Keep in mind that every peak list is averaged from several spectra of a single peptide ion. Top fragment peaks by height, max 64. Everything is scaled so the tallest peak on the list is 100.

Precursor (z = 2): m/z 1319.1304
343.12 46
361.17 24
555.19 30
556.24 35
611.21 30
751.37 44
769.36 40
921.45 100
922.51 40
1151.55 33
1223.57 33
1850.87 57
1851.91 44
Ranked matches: {"QESVEDVPC[Carbamidomethyl]GNTVAMVGLDQFITK": "90%"}
PTMs: carbamidomethylation on C9
Chemical formula: C112H181N29O40S2
Matched intensity: 80%
Cleavages seen: 5 of 23
Residues the ladder does not order: Q1-V7, P8-A14, M15-V16, G17-L18, D19-F21, I22-K24
Peaks accounted for:
361.17	y3
751.37	y6
921.45	y8
1151.55	y10
1850.87	y17
555.19	b5-H2O
556.24	b5-NH3
769.36	b7-H2O or y14^2+
922.51	y8 M+1
1851.91	y17 M+1

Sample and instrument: Origin (species): Zea mays. Fragmented using HCD. The fragment scans are low resolution (about ±0.5 m/z).